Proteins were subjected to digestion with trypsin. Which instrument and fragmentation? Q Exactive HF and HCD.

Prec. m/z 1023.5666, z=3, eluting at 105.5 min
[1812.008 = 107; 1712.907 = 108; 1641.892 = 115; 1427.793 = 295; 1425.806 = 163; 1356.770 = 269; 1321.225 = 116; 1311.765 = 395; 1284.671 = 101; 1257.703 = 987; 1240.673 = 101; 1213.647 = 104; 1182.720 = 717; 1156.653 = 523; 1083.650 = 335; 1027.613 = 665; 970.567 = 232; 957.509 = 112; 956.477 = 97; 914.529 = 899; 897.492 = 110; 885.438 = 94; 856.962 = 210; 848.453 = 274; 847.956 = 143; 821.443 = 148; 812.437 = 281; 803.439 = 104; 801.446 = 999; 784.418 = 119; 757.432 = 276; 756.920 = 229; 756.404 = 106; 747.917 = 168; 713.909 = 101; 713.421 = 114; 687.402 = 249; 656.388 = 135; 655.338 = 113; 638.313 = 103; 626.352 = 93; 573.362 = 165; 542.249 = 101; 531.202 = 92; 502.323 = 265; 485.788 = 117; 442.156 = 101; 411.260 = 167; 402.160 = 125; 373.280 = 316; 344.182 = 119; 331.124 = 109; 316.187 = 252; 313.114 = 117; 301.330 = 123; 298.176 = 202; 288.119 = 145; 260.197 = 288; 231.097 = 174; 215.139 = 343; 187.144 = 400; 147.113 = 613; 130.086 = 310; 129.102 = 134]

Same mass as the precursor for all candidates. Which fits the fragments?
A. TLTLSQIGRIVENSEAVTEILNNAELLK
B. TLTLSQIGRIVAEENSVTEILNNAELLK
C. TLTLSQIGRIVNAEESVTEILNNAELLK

A, i.e. TLTLSQIGRIVENSEAVTEILNNAELLK.

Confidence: very strong
Identified fragments: 129.102 y1-H2O; 130.086 y1-NH3; 147.113 y1; 187.144 y3²⁺; 215.139 b2; 231.097 TE internal; 260.197 y2; 288.119 SEA internal; 298.176 b3-H2O; 313.114 ENS-H2O internal; 316.187 b3; 331.124 ENS internal; 344.182 TEI internal; 373.280 y3; 402.160 NSEA internal; 411.260 b4-H2O; 485.788 b9²⁺; 502.323 y4; 573.362 y5; 626.352 b6-H2O; 656.388 b12²⁺; 687.402 y6; 747.917 b14-H2O²⁺; 756.920 b14²⁺; 784.418 y7-NH3; 801.446 y7; 812.437 b15-H2O²⁺; 821.443 b15²⁺; 847.956 b16-H2O²⁺; 848.453 b16-NH3²⁺; 856.962 b16²⁺; 914.529 y8; 970.567 b9; 1027.613 y9; 1083.650 b10; 1156.653 y10; 1182.720 b11; 1240.673 y11-NH3; 1257.703 y11; 1311.765 b12; 1356.770 y12; 1425.806 b13; 1641.892 b15; 1712.907 b16